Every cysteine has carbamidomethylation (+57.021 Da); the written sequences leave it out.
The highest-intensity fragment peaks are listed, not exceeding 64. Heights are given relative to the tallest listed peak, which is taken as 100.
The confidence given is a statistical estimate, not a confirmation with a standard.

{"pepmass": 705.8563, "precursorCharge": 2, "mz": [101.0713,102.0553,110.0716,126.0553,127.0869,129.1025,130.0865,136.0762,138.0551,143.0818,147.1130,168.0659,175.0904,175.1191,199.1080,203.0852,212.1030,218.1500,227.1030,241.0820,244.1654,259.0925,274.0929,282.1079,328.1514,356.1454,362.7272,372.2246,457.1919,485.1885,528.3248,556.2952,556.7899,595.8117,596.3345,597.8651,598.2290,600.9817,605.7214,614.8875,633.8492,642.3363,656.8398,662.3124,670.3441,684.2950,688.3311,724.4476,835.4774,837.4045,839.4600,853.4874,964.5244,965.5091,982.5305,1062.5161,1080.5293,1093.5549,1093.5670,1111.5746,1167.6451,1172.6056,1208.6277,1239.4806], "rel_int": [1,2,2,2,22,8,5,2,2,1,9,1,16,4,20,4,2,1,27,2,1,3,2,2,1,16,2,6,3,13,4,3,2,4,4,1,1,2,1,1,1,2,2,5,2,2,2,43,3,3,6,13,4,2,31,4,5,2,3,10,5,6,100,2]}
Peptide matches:
#1 AMPEEEPVRGPAK (prob. 99%)
PTMs: none
Precursor mass error: +0.5 ppm
Source protein: Probable ATP-dependent RNA helicase DDX27 (DDX27, Q96GQ7)
Residues: 695-707
Stretches of unproven order: P7-V8, G10-P11
Identified fragments: 1208.6277: y11, 724.4476: y7, 982.5305: y9, 227.1030: internal PE, 199.1080: internal PE-CO, 356.1454: internal PEE, 175.0904: a2, 485.1885: internal PEEE, 853.4874: y8, 1111.5746: y10, 147.1130: y1, 129.1025: y1-H2O, 372.2246: y4, 130.0865: y1-NH3, 203.0852: b2, 964.5244: y9-H2O, 595.8117: y11-H2O++, 528.3248: y5, 1093.5670: y10-H2O, 556.2952: y10++, 835.4774: y8-H2O, 259.0925: internal EE, 670.3441: y12++, 965.5091: y9-NH3, 102.0553: Imm-E, 362.7272: y7++, 241.0820: internal EE-H2O, 218.1500: y2

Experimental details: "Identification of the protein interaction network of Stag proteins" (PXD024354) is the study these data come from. The analysed material came from Homo sapiens. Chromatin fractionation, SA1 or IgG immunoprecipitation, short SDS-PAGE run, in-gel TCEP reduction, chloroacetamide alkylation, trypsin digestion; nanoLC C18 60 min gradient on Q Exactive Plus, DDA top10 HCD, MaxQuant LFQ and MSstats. Conditions of this sample: strain: HCT116 RAD21-mAID-mClover OsTIR1; material: chromatin-bound protein immunoprecipitate. Digestion was done with trypsin. The peak lists were processed by MaxQuant, which moves fragments of known charge to their 1+ m/z.